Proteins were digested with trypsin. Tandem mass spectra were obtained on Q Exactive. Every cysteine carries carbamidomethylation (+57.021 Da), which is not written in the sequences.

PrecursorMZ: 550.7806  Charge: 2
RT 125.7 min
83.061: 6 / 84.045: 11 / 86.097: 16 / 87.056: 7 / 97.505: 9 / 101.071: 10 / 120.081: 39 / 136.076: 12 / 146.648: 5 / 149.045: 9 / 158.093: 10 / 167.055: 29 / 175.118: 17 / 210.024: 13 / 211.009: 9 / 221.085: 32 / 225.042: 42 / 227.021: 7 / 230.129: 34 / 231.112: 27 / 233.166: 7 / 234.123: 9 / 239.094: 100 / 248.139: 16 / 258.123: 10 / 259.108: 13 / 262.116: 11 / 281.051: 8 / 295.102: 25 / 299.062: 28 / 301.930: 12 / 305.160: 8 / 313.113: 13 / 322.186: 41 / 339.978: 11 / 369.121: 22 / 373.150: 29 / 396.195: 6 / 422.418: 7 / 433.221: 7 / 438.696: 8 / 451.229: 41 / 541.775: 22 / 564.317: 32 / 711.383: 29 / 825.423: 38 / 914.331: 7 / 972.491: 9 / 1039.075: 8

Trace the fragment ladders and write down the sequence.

The 2+ precursor at m/z 550.7806 corresponds to a neutral mass of 1099.547 Da.

y series | from C-terminus | start H2O + H+ (19.018):
y1 175.118: +156.100 = R
y2 322.186: +147.068 = F
y3 451.229: +129.043 = E
y4 564.317: +113.088 = L/I
y5 711.383: +147.066 = F
y6 825.423: +114.040 = N
y7 972.491: +147.068 = F
Interval from the last y ion to the full peptide (MH+): 128.06 = Q

So the match is QFNFIEFR, and its mass works out to 1099.545 Da. These steps cannot tell L from I.

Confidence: high
Peak assignments: 84.05 E-18 immonium, 86.10 L/I immonium, 87.06 N immonium, 101.07 a1, 120.08 F immonium, 158.09 y1-17, 175.12 y1, 234.12 FN-28 internal, 248.14 a2, 258.12 b2-18, 259.11 b2-17, 262.12 FN internal, 305.16 y2-17, 322.19 y2, 373.15 b3-17, 433.22 y3-18, 451.23 y3, 541.78 prec-18^2, 564.32 y4, 711.38 y5, 825.42 y6, 972.49 y7